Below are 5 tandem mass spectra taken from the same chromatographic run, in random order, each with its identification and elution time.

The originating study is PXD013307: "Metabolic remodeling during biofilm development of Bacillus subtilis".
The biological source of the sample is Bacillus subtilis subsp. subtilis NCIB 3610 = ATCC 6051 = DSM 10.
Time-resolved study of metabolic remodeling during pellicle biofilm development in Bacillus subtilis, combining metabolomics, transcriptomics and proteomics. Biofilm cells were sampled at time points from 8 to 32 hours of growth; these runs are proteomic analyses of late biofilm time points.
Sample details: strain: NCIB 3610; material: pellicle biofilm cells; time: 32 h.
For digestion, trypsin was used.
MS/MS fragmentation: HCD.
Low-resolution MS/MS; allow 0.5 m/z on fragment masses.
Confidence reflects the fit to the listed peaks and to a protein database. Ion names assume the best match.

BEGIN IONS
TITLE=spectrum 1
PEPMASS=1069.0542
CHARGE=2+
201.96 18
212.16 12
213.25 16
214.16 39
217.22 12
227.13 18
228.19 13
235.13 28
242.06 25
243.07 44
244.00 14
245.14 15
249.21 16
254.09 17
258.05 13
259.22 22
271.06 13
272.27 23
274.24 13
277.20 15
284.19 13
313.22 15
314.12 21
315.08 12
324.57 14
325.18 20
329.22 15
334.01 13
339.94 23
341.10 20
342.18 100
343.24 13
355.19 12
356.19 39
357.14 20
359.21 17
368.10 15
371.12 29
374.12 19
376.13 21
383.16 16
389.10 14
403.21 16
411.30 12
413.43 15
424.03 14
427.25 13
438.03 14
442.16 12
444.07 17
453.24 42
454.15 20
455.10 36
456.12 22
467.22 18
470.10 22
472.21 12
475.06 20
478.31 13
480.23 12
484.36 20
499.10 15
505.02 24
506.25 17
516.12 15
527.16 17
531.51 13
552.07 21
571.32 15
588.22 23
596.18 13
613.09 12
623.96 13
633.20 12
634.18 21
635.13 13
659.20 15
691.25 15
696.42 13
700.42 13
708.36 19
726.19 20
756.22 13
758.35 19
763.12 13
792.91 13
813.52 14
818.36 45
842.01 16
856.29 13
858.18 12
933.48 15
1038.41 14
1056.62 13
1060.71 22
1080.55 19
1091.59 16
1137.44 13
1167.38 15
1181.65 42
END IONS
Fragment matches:
m/z 342.18: b3+
m/z 818.36: y7+
m/z 1181.65: y10+
m/z 214.16: b2+
m/z 356.19: y3-H2O+
m/z 455.10: b4+
m/z 505.02: y4+
m/z 314.12: a3+
m/z 634.18: y5+
m/z 726.19: b7+
m/z 325.18: b3-NH3+
m/z 1080.55: y9+
m/z 374.12: y3+
m/z 708.36: b7-H2O+
m/z 933.48: y8+
m/z 438.03: b4-NH3+
m/z 596.18: b6-NH3+
m/z 427.25: a4+
m/z 613.09: b6+
Likeliest peptide: VNQIGTLTETFDAIEMAKR (99%)
tR = 52.2 min

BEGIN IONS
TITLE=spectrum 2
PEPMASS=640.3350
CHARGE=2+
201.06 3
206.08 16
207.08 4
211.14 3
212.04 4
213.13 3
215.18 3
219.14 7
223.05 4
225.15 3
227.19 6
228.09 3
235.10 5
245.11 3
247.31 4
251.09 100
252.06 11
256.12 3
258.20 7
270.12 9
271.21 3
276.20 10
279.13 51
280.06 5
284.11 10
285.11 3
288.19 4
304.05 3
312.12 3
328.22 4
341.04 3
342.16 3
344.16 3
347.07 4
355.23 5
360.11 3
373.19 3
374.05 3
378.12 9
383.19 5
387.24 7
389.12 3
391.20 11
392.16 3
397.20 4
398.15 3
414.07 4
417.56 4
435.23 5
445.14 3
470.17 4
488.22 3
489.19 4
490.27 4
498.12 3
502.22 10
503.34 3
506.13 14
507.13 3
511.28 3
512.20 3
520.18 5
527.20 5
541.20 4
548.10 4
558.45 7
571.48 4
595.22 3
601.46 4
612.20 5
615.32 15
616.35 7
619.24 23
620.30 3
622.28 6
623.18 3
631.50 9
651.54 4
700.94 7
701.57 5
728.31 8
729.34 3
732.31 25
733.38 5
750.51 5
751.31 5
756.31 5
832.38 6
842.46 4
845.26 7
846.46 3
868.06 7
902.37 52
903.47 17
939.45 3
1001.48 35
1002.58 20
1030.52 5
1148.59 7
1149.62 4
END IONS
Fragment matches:
m/z 251.09: a2+
m/z 902.37: y8+
m/z 279.13: b2+
m/z 1001.48: y9+
m/z 732.31: y6+
m/z 619.24: y5+
m/z 1002.58: y9+ iso1
m/z 903.47: y8+ iso1
m/z 506.13: y4+
m/z 391.20: y3+
m/z 276.20: y2+
m/z 631.50: precursor-H2O++
m/z 378.12: b3+
m/z 1148.59: y10+
m/z 435.23: b4+
m/z 733.38: y6+ iso1
m/z 756.31: b7-H2O+
m/z 1149.62: y10+ iso1
m/z 392.16: y3+ iso1
m/z 360.11: b3-H2O+
m/z 620.30: y5+ iso1
m/z 507.13: y4+ iso1
Likeliest peptide: MFVGLIIDDEK (99%)
tR = 51.3 min

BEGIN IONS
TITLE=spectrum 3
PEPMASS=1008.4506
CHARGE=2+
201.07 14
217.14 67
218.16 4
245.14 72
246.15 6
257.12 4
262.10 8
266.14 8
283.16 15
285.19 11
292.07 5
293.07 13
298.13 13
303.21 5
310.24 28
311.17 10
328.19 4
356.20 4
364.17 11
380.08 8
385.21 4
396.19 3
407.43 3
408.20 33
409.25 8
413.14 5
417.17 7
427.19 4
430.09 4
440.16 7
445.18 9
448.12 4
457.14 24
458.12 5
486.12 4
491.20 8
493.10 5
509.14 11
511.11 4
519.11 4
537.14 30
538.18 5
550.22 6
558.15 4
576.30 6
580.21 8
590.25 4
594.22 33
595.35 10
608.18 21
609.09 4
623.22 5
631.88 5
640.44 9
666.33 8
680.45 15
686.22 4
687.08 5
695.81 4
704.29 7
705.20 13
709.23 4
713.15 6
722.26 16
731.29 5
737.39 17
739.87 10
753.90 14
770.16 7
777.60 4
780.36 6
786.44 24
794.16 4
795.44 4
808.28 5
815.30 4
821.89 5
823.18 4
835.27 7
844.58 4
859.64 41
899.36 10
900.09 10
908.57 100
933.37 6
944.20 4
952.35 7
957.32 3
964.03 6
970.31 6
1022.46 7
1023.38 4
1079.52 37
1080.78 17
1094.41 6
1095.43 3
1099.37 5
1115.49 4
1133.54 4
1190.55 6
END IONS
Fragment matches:
m/z 908.57: y14++
m/z 859.64: y6+
m/z 1079.52: y8+
m/z 594.22: y4+
m/z 310.24: y2+
m/z 457.14: y3+
m/z 786.44: y12++
m/z 608.18: b5+
m/z 737.39: b6+
m/z 722.26: y5+
m/z 201.07: b2+
m/z 298.13: b3+
m/z 705.20: y11++ or y5-NH3+
m/z 293.07: y2-NH3+
m/z 595.35: y4+ iso1
m/z 445.18: b4+
m/z 640.44: y10++
m/z 580.21: a5+
m/z 440.16: y3-NH3+
m/z 1022.46: y7+
m/z 417.17: a4+
m/z 704.29: y5-H2O+
m/z 576.30: y4-H2O+
m/z 1190.55: y9-H2O+
m/z 808.28: b7+
m/z 458.12: y3+ iso1
m/z 709.23: a6+
m/z 609.09: b5+ iso1
m/z 1023.38: y7+ iso1
m/z 590.25: b5-H2O+
m/z 427.19: b4-H2O+
Likeliest peptide: AEPFYEAEGYHQHFYK (99%)
tR = 32.3 min

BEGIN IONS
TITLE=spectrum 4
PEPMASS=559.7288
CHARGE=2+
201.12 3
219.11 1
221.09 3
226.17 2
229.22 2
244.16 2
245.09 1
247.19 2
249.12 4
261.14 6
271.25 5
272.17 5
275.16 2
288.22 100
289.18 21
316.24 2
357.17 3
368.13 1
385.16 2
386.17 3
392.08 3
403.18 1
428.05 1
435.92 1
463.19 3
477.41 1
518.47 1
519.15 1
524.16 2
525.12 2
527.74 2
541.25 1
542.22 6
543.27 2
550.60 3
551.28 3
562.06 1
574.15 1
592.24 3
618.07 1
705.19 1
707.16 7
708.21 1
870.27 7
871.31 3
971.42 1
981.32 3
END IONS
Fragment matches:
m/z 707.16: y6+
m/z 870.27: y7+
m/z 261.14: y2+
m/z 249.12: b2+
m/z 550.60: precursor-H2O++
m/z 592.24: y5+
m/z 392.08: y3+
m/z 463.19: y4+
m/z 221.09: a2+
m/z 871.31: y7+ iso1
m/z 708.21: y6+ iso1
Likeliest peptide: M(ox)TYDEAMNK (99%)
tR = 18.8 min

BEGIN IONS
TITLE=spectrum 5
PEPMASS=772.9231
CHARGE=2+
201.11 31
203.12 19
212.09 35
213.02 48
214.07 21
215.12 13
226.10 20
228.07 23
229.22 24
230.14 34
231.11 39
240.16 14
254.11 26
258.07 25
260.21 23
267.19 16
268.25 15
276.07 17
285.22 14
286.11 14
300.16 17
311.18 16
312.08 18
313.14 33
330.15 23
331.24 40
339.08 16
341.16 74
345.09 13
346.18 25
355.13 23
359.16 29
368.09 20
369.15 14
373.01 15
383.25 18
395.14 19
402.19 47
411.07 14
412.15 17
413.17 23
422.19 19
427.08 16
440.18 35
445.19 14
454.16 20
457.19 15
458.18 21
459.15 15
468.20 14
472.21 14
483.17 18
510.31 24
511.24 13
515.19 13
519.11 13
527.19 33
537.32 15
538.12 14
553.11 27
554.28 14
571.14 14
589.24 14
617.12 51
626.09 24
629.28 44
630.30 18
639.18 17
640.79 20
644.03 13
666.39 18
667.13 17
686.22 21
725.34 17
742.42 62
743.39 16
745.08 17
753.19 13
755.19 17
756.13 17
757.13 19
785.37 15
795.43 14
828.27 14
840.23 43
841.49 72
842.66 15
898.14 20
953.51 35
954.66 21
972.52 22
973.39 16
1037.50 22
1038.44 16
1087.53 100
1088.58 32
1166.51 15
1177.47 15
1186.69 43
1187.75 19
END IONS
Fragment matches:
m/z 1087.53: y10+
m/z 341.16: b4-H2O+
m/z 841.49: y8+
m/z 742.42: y7+
m/z 402.19: y4+
m/z 629.28: y6+
m/z 1186.69: y11+
m/z 331.24: y3+
m/z 212.09: b3-H2O+
m/z 440.18: b5-H2O+
m/z 230.14: b3+
m/z 313.14: y3-H2O+
m/z 1088.58: y10+ iso1
m/z 359.16: b4+
m/z 260.21: y2+
m/z 972.52: y9+
m/z 458.18: b5+
m/z 686.22: b7-H2O+
m/z 1187.75: y11+ iso1
m/z 630.30: y6+ iso1
m/z 743.39: y7+ iso1
m/z 973.39: y9+ iso1
m/z 785.37: b8-H2O+
m/z 842.66: y8+ iso1
m/z 515.19: y5+
Likeliest peptide: GATEVDMVINIAALK (99%)
tR = 55.0 min